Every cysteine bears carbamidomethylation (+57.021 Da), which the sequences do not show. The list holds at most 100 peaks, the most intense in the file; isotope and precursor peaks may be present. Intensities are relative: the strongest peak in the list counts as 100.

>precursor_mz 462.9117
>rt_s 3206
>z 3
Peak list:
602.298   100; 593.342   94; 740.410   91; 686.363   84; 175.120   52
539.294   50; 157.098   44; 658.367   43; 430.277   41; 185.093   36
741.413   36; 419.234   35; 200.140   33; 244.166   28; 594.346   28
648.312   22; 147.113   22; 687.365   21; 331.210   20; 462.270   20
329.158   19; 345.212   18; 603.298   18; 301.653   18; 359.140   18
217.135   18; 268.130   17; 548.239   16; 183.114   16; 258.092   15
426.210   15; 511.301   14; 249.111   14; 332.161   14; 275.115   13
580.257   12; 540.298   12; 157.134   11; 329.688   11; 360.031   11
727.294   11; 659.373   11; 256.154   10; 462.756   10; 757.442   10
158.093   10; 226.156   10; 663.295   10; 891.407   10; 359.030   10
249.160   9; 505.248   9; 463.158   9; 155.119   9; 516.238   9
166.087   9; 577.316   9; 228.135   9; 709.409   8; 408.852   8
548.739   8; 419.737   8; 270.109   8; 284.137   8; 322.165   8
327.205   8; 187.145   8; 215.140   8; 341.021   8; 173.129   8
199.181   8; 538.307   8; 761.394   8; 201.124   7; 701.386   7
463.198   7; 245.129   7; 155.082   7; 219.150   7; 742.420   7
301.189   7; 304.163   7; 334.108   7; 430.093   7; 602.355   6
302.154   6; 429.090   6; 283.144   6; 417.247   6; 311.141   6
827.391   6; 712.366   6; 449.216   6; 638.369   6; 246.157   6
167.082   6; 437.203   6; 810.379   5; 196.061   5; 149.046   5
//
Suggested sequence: GRDPLFVPCTPK
How sure: 99%
Mods: only the fixed ones | Calculated mass: 1385.7126 Da | Precursor mass error: +0.5 ppm | Bonds covered: 9 of 11 | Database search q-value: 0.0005 | Taxon: Chlamydomonas reinhardtii | Neutral mass: 1385.713 Da | Order not shown by the fragments: G1-D3
Annotation: 147.113 -> y1, 244.166 -> y2, 345.212 -> y3, 505.248 -> y4, 602.298 -> y5, 301.653 -> y5++, 329.158 -> b3, 426.210 -> b4, 539.294 -> b5, 686.363 -> b6, 226.156 -> y2-H2O, 327.205 -> y3-H2O, 511.301 -> a5, 658.367 -> a6, 359.140 -> internal-PCT, 302.154 -> y5++ isotope, 540.298 -> b5 isotope, 603.298 -> y5 isotope, 659.373 -> a6 isotope, 687.365 -> b6 isotope
Probable second peptide in the scan: SPFYVGVR/2 at m/z 462.75, with 175.120 -> y1, 185.093 -> b2, 331.210 -> y3, 332.161 -> b3, 430.277 -> y4, 593.342 -> y5, 740.410 -> y6

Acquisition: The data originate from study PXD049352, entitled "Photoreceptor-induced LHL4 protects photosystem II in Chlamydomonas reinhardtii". The sample material stems from Chlamydomonas reinhardtii. Digestion was done with trypsin. Which instrument? Orbitrap Exploris 480.